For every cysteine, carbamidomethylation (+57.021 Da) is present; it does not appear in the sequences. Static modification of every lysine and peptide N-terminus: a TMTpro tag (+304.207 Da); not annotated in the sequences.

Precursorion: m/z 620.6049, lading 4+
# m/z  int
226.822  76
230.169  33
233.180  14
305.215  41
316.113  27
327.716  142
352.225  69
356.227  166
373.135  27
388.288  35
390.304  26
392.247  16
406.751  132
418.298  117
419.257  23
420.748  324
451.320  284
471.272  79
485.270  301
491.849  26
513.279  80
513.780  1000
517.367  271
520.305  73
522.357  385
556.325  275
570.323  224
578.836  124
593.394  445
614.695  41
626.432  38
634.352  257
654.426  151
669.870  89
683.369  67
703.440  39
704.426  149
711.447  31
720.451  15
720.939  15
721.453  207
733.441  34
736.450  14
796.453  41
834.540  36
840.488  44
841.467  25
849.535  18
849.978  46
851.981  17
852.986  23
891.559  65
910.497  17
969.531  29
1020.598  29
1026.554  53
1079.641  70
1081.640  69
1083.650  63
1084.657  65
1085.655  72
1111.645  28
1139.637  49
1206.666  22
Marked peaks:
* 451.320 = y1
* 520.305 = b2
* 683.369 = b3
* 796.453 = b4
* 305.215 = cleaved tag
* 491.849 = y3^2+
* 419.257 = b1
* 910.497 = b5
* 720.939 = y7^2+
Matches:
#1 NTYLNENTQDKVK: 0.90
Elemental formula: C90[13C]21H182N22[15N]6O34
Mass error: +0.2 ppm
Backbone bonds with an ion: 8 of 12
Measured neutral mass: 2478.390 Da
Probably mixed in: LVHGEEGLQAAK, charge 3, m/z 620.70; its peaks: b2 517.367, y2 522.357, y3 593.394, b3 654.426, b4 711.447, y4 721.453, y5 834.540, b5 840.488, y6 891.559, b6 969.531, y7 1020.598, b7 1026.554, b8 1139.637, y9 1206.666

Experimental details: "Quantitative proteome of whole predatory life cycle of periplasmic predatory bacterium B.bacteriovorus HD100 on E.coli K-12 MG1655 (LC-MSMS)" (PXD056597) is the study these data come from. organism=Bdellovibrio bacteriovorus HD100. Sample conditions: strain: HD100 and K-12 MG1655; material: cell pellet; genotype: wild type; medium: Ca/HEPES buffer. Protease used: trypsin. The experiment used Orbitrap Fusion Lumos as its mass spectrometer.